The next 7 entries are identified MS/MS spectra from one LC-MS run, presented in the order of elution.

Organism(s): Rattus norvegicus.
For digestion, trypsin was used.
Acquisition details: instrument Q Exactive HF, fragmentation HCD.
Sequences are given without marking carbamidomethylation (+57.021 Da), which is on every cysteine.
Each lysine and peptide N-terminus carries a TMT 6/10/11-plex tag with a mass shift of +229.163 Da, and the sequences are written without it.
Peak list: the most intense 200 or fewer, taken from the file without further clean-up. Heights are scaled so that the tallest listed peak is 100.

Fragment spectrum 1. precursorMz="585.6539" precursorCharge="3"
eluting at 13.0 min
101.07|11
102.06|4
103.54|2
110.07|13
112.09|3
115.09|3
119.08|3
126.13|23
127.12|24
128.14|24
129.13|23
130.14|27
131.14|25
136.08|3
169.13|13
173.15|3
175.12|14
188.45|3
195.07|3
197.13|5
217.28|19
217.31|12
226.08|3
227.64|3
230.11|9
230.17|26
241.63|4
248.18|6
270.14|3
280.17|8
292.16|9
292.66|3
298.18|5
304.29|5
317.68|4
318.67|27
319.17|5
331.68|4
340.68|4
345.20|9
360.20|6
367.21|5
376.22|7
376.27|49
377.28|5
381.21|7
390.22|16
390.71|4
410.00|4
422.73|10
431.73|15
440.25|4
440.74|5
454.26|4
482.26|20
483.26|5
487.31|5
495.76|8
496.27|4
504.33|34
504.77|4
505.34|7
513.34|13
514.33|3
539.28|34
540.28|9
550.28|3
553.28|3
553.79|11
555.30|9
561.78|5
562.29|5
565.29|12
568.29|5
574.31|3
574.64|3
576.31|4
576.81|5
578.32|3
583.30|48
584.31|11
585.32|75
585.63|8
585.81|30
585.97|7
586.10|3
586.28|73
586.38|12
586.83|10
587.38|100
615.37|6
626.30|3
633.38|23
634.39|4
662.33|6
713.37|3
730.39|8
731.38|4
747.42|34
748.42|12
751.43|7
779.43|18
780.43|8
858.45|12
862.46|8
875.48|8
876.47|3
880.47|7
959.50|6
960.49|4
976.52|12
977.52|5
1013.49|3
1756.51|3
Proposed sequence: DHTPVTQNEQK
Confidence: secure
Calculated mass: 1753.9365 Da
Assignments:
y1	376.27
y2	504.33
y3	633.38
y4	747.42
y5	875.48
y6	976.52
b1	345.20
b2	482.26
b2(2+)	241.63
b3	583.30
b3(2+)	292.16
b4(2+)	340.68
b5	779.43
b5(2+)	390.22
b6	880.47
b6(2+)	440.74
b7(2+)	504.77
b8(2+)	561.78
b9(2+)	626.30
y2-17	487.31
y3-18	615.37
y4-17	730.39
y5-17	858.45
y6-17	959.50
y8-17(2+)	578.32
b3-18	565.29
b4-18	662.33
b4-18(2+)	331.68
b5-18(2+)	381.21
b6-18	862.46
b6-18(2+)	431.73
b7-18(2+)	495.76
b8-17(2+)	553.28
a2	454.26
a3	555.30
a5	751.43
internal PV-28	169.13
internal PV	197.13
internal TQ	230.11
internal TPV-18	280.17
internal TPV	298.18
internal PVTQN	540.28
imm. Q	101.07
imm. E	102.06
imm. H	110.07
cleaved tag	230.17
reporter	126.13
reporter	127.12
reporter	128.14
reporter	129.13
reporter	130.14
reporter	131.14
b3(2+) 13C	292.66
y1 13C	377.28
b2 13C	483.26
y2 13C	505.34
b3 13C	584.31
y3 13C	634.39
y5 13C	876.47
y6 13C	977.52

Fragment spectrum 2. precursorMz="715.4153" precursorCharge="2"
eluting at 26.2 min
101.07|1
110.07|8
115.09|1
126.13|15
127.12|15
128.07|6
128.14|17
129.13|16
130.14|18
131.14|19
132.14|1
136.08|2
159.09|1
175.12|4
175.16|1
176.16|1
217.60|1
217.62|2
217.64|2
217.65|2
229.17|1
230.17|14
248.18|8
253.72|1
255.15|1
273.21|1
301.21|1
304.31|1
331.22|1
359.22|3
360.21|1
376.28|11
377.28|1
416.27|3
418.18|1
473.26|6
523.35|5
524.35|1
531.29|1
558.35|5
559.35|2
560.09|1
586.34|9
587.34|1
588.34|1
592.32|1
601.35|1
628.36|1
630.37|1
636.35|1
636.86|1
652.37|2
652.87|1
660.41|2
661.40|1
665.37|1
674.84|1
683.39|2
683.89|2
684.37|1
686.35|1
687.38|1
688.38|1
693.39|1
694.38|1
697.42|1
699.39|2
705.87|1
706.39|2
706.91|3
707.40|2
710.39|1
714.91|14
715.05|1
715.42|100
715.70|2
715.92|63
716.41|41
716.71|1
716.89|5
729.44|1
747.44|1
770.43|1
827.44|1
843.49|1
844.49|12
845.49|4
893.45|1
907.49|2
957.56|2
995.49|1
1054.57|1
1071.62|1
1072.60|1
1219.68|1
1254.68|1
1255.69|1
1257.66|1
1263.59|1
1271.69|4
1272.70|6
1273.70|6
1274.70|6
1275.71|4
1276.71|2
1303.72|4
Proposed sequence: ENLPSHFK
Confidence: secure
Calculated mass: 1428.8131 Da
Assignments:
y1	376.28
y2	523.35
y3	660.41
y4	747.44
y5	844.49
y7	1071.62
b1	359.22
b2	473.26
b3	586.34
b4	683.39
b5	770.43
b6	907.49
a1	331.22
a3	558.35
p-17(2+)	706.91
p(2+)	715.42
imm. H	110.07
cleaved tag	230.17
reporter	126.13
reporter	127.12
reporter	128.14
reporter	129.13
reporter	130.14
reporter	131.14
reporter 13C	132.14
y1 13C	377.28
y2 13C	524.35
a3 13C	559.35
b3 13C	587.34
p(2+) 13C	715.92
y5 13C	845.49

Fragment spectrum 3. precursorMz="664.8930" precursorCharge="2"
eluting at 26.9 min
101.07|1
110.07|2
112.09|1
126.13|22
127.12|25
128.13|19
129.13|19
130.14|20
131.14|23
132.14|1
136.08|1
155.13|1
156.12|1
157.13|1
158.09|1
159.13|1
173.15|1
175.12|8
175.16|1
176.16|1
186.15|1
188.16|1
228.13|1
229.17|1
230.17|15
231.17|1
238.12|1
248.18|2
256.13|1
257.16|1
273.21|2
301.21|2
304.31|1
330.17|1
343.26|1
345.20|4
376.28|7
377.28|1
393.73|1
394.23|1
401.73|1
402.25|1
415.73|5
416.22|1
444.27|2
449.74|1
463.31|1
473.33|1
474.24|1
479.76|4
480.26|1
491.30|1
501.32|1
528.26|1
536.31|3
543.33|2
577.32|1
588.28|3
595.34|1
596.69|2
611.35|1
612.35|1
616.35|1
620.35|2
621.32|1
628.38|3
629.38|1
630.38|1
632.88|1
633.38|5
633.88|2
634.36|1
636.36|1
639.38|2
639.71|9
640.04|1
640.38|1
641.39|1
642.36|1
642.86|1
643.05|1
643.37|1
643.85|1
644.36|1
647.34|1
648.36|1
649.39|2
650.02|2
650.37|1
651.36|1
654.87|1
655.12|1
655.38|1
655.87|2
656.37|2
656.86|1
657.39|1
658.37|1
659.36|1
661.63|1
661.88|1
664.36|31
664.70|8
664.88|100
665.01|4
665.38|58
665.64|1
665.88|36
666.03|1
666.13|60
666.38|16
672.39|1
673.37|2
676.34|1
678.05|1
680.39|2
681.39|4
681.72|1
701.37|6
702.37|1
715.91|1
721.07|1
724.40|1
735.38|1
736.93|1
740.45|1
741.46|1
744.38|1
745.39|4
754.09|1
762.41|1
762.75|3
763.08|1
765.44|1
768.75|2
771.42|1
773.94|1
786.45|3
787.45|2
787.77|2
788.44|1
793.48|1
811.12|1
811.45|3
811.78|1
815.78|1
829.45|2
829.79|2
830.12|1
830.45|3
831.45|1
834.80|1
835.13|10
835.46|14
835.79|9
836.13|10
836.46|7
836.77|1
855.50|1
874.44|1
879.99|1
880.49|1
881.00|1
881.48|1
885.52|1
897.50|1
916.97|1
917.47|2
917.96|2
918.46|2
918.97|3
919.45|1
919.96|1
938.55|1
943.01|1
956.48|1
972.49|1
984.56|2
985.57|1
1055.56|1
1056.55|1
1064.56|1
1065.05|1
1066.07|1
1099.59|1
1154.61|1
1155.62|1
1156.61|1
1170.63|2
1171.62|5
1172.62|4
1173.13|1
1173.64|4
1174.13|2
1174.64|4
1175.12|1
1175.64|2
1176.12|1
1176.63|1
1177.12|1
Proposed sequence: DVVHLCK
Confidence: probable
Calculated mass: 1327.7688 Da
Assignments:
y1	376.28
y2	536.31
y3	649.39
y4	786.45
y4(2+)	393.73
y5	885.52
b1	345.20
b2	444.27
b3	543.33
b4	680.39
b5	793.48
imm. H	110.07
cleaved tag	230.17
reporter	126.13
reporter	127.12
reporter	128.13
reporter	129.13
reporter	130.14
reporter	131.14
reporter 13C	132.14
cleaved tag 13C	231.17
y1 13C	377.28

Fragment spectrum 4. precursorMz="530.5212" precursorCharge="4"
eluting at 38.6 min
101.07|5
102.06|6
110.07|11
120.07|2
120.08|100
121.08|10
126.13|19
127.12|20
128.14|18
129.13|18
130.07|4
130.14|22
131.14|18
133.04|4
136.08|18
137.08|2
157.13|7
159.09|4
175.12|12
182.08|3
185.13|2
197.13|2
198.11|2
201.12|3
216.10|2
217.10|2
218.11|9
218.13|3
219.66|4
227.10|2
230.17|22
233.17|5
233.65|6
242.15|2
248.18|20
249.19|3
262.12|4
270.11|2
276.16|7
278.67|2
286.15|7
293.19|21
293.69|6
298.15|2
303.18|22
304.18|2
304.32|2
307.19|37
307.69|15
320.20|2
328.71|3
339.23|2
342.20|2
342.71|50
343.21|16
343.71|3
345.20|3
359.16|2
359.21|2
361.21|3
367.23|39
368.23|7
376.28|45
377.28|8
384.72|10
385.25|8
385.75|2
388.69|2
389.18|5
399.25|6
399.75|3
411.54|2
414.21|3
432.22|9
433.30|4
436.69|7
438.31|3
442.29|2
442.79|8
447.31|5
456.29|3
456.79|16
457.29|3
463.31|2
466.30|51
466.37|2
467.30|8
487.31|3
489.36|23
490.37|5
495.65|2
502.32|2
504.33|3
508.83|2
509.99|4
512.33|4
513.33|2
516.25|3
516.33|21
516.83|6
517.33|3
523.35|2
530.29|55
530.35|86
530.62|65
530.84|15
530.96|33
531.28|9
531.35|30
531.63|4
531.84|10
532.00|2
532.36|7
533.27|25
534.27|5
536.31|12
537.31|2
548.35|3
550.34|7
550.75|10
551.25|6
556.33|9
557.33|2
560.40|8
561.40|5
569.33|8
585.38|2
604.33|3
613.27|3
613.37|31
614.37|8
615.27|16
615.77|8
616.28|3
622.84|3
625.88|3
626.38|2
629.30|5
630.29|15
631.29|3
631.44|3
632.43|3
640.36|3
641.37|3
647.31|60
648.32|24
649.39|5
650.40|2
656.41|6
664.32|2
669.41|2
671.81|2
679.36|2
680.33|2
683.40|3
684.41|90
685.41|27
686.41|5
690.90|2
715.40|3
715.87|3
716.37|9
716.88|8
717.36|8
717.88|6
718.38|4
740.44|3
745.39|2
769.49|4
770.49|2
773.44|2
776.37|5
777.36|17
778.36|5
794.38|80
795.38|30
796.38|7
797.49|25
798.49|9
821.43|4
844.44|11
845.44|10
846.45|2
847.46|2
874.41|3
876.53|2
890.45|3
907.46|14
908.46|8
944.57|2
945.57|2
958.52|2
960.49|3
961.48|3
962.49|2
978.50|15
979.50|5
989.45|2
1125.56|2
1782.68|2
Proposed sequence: DTCHELDELQLCK
Confidence: probable
Calculated mass: 2118.0491 Da
Assignments:
y1	376.28
y2	536.31
y3	649.39
b1	345.20
b5(2+)	436.69
b7(2+)	550.75
b8(2+)	615.27
b9(2+)	671.81
imm. Q	101.07
imm. E	102.06
imm. H	110.07
imm. C(cam)	133.04
cleaved tag	230.17
reporter	126.13
reporter	127.12
reporter	128.14
reporter	129.13
reporter	130.14
reporter	131.14
y1 13C	377.28
y2 13C	537.31
b7(2+) 13C	551.25
b8(2+) 13C	615.77
Apparently also in the isolation window: HVFAIFNTEQR, 3+, precursor 530.96. Ions: y1 175.12, y2 303.18, y3 432.22, b2 466.30, y4 533.27, b3 613.37, y5 647.31, b4 684.41, y6 794.38, y7 907.46, y8 978.50

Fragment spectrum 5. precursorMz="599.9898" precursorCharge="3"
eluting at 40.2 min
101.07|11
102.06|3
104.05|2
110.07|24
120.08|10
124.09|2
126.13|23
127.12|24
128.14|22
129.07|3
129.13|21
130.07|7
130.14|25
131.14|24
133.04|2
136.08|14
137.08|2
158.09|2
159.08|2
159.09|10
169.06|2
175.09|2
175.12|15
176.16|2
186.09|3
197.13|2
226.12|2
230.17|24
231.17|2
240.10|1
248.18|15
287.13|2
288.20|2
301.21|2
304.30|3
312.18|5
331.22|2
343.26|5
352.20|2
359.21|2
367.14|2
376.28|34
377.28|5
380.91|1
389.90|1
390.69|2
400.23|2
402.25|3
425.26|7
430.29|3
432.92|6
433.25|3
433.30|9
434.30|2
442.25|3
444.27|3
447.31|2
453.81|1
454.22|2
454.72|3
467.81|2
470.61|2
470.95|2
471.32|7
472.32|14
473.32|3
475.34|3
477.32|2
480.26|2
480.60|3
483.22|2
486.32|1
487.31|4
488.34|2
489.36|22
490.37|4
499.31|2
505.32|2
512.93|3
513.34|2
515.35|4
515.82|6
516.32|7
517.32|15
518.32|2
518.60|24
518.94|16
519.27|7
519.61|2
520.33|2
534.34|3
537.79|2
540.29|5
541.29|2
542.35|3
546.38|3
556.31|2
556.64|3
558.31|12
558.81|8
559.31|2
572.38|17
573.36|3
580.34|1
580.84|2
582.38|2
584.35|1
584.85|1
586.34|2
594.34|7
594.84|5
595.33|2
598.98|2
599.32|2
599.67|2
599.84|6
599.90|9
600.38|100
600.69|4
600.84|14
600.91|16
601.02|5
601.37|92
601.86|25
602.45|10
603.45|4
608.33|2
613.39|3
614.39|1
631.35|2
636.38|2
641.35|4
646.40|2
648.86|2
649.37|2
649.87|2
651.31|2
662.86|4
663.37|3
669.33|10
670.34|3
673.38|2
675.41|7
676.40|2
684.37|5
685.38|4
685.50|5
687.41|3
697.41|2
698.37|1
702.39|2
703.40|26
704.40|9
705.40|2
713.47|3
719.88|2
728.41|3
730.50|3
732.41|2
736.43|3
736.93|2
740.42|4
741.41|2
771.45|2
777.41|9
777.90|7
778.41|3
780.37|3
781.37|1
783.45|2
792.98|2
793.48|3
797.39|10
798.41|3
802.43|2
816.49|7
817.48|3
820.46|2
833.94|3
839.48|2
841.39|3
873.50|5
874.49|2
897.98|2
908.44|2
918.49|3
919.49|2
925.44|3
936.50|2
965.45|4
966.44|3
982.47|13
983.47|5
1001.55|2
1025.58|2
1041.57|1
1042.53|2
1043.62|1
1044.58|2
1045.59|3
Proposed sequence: LSSWLGQQEDIHR
Confidence: secure
Calculated mass: 1796.9372 Da
Assignments:
y1	175.12
y2	312.18
y3	425.26
y4	540.29
y5	669.33
y6	797.39
y7	925.44
y8	982.47
b1	343.26
b2	430.29
b3	517.32
b4	703.40
b5	816.49
b6	873.50
b7	1001.55
y1-17	158.09
y6-17	780.37
y6-17(2+)	390.69
y7-18(2+)	454.22
y7-17(2+)	454.72
y8-17	965.45
y8-17(2+)	483.22
b3-18	499.31
imm. Q	101.07
imm. E	102.06
imm. H	110.07
imm. W	159.09
cleaved tag	230.17
reporter	126.13
reporter	127.12
reporter	128.14
reporter	129.13
reporter	130.14
reporter	131.14
cleaved tag 13C	231.17
b3 13C	518.32
y4 13C	541.29
y5 13C	670.34
b4 13C	704.40
b4 13C2	705.40
y6-17 13C	781.37
y8 13C	983.47

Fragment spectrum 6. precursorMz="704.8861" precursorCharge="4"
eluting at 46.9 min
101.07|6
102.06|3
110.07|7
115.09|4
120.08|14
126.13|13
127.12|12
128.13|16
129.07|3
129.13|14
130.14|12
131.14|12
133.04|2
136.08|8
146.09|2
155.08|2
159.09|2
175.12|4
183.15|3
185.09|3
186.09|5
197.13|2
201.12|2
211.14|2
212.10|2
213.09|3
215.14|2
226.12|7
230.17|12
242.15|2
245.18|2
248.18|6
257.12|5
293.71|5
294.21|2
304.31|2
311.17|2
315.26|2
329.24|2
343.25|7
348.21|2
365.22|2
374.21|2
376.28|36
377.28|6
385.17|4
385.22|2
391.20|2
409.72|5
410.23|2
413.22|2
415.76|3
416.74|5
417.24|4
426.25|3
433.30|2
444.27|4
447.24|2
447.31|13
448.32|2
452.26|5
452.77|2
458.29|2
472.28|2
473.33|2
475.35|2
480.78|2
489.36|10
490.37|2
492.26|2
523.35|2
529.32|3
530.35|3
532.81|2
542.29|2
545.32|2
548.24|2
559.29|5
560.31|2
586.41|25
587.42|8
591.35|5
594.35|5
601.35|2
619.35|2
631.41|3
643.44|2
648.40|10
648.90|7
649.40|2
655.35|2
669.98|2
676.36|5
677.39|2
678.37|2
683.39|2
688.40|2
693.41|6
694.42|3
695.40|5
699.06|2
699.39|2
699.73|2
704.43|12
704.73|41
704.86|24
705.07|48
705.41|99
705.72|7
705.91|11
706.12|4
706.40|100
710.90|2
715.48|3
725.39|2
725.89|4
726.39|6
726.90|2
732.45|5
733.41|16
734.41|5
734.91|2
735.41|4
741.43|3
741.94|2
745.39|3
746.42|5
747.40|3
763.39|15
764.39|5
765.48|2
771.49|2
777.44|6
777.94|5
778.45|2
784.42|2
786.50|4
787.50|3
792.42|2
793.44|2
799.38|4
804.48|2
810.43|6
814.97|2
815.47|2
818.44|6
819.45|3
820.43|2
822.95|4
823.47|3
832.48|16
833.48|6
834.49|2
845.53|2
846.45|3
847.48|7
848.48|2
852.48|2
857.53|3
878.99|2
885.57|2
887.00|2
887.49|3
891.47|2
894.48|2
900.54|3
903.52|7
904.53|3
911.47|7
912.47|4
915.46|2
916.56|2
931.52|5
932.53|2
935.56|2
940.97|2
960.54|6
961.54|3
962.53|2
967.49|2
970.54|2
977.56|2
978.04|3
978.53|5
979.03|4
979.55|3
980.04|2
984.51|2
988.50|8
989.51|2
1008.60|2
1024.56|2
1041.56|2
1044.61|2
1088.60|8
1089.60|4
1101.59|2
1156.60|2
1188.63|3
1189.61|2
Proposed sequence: LDSMSPQLSPGSSLTTQAAEPLK
Confidence: secure
Calculated mass: 2815.5043 Da
Assignments:
y1	376.28
y2	489.36
y2(2+)	245.18
y3	586.41
y3(2+)	293.71
y5	786.50
y6	857.53
y9(2+)	594.35
y14(2+)	814.97
b1	343.25
b2	458.29
b3	545.32
b4	676.36
b5	763.39
b7	988.50
b8	1101.59
b9	1188.63
y17-17(2+)	970.54
b5-18	745.39
a1	315.26
imm. Q	101.07
imm. E	102.06
cleaved tag	230.17
reporter	126.13
reporter	127.12
reporter	128.13
reporter	129.13
reporter	130.14
reporter	131.14
y3(2+) 13C	294.21
y1 13C	377.28
y3 13C	587.42
b5 13C	764.39
y5 13C	787.50
y14(2+) 13C	815.47
b7 13C	989.51

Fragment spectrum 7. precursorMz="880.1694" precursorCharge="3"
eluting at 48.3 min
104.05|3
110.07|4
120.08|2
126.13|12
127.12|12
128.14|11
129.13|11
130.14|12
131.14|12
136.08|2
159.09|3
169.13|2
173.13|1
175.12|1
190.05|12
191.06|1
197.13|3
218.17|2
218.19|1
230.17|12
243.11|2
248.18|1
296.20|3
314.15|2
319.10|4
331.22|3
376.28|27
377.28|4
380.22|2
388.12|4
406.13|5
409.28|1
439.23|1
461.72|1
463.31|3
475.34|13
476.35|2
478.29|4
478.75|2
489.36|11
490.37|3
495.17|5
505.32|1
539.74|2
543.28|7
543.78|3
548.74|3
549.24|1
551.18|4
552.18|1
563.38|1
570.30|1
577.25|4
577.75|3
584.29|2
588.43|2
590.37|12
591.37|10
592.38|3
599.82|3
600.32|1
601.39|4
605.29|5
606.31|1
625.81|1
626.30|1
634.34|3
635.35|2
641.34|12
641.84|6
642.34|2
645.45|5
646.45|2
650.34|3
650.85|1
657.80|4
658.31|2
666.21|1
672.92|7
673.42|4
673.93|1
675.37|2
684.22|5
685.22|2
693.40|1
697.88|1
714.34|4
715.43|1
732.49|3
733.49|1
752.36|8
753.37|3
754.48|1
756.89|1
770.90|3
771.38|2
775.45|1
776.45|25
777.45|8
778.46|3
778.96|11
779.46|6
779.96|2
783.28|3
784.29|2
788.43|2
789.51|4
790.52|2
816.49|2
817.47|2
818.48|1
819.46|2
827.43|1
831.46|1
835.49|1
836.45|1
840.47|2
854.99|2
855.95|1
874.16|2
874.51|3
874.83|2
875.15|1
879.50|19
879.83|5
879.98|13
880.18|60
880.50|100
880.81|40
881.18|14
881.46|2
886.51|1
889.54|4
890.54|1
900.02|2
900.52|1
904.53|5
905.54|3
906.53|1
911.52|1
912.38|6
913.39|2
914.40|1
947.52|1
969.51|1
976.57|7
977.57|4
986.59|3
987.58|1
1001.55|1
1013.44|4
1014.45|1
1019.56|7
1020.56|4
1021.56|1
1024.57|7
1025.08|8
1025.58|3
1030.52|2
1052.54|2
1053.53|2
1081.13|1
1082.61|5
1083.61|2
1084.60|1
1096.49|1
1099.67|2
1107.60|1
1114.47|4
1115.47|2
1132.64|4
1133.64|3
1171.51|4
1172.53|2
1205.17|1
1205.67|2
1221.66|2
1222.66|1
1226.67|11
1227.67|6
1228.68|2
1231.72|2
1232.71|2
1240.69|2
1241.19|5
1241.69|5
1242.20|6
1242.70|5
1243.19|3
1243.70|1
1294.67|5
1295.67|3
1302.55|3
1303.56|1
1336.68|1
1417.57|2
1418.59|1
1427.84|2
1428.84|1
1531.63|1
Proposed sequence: TFLPELGKPDIEFTESK
Confidence: secure
Calculated mass: 2637.4874 Da
Assignments:
y1	376.28
y2	463.31
y4	693.40
y5	840.47
y6	969.51
y7	1082.61
y9	1294.67
y11(2+)	854.99
y12(2+)	911.52
y14(2+)	1024.57
y15(2+)	1081.13
b1	331.22
b2	478.29
b5	817.47
b8(2+)	672.92
b10(2+)	778.96
b11(2+)	835.49
b12(2+)	900.02
a3	563.38
p-18(3+)	874.16
p-17(3+)	874.51
p(3+)	880.18
imm. F	120.08
cleaved tag	230.17
reporter	126.13
reporter	127.12
reporter	128.14
reporter	129.13
reporter	130.14
reporter	131.14
y1 13C	377.28
b8(2+) 13C	673.42
b8(2+) 13C2	673.93
b10(2+) 13C	779.46
b10(2+) 13C2	779.96
b5 13C	818.48
p(3+) 13C	880.50
b12(2+) 13C	900.52
y14(2+) 13C	1025.08
y14(2+) 13C2	1025.58
y7 13C	1083.61
y7 13C2	1084.60
y9 13C	1295.67
Apparently also in the isolation window: DEGWLAEHM[Oxidation]LILGITNPAGK, 3+, precursor 880.49. Ions: y4 601.39, y5 715.43, y6 816.49, y8 986.59, y9 1099.67